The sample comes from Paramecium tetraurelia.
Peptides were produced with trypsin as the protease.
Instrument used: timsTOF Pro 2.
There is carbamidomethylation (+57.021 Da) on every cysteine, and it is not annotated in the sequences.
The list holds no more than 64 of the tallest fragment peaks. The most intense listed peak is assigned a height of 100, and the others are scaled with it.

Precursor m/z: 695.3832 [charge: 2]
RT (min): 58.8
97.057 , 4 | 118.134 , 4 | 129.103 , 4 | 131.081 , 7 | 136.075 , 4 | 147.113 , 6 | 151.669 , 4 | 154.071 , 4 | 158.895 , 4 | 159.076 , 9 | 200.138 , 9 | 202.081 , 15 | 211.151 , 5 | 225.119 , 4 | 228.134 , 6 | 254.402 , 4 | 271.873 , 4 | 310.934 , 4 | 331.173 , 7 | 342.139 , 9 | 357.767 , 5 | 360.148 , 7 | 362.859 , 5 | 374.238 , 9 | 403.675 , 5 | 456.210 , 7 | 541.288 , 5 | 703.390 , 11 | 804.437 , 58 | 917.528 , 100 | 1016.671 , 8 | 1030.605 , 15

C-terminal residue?
Lysine [K].

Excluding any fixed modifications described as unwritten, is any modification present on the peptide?
None.

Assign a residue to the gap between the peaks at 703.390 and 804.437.
Gap 101.047: threonine (T), residue mass 101.048.

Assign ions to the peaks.
| m/z | ion |
|---|---|
| 129.103 | y1-18 |
| 131.081 | a2 |
| 147.113 | y1 |
| 159.076 | b2 |
| 200.138 | int NI-28 |
| 202.081 | int SN |
| 228.134 | int NI |
| 342.139 | b4-18 |
| 360.148 | b4 |
| 374.238 | y3 |
| 456.210 | b5-17 |
| 703.390 | y6 |
| 804.437 | y7 |
| 917.528 | y8 |
| 1030.605 | y9 |

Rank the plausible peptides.
SASNILTSELNIK 99%

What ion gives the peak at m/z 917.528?
For m/z 917.528, the assignment is y8: the last 8 residues (LTSELNIK), charge 1+.

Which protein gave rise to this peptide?
Uncharacterized protein (GSPATT00001143001, A0CVX4), residues 267 to 279.

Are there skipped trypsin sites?
There are none.

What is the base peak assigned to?
m/z 917.528 is labelled y8, which refers to the last 8 residues (LTSELNIK), charge 1+.